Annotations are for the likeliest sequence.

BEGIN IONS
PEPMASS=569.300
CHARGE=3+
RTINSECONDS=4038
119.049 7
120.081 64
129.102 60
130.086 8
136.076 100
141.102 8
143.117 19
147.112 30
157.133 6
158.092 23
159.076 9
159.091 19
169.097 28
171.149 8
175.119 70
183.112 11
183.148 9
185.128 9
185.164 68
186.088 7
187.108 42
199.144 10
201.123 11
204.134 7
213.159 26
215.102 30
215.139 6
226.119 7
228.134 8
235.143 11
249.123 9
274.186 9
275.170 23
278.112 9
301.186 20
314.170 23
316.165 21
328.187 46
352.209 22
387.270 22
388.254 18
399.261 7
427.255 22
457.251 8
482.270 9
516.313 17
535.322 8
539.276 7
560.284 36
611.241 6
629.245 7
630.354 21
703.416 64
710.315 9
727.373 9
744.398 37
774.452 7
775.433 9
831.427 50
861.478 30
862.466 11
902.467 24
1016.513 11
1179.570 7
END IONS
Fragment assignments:
* 147.112 = y1
* 275.170 = y3
* 388.254 = y4
* 535.322 = y5
* 703.416 = y7
* 352.209 = y7 2+
* 774.452 = y8
* 861.478 = y9
* 129.102 = y1-H2O
* 130.086 = y1-NH3
* 201.123 = y2-NH3
* 629.245 = b7-H2O
* 316.165 = PAF internal
* 120.081 = F immonium
Proposed peptide: DGTQGTSVVSAPAFLGAK [highly likely, 90%]
Modified residues: none | Chemical formula: C74H120N20O26 | Theoretical neutral mass: 1704.8683 Da | Cleavages seen: 7 of 17 | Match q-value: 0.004 | Precursor neutral mass: 1704.878 Da | Order not fixed by the main ion series: D1-V9, P12-A13, G16-A17

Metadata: Digestion protease: trypsin. Instrument: Q Exactive.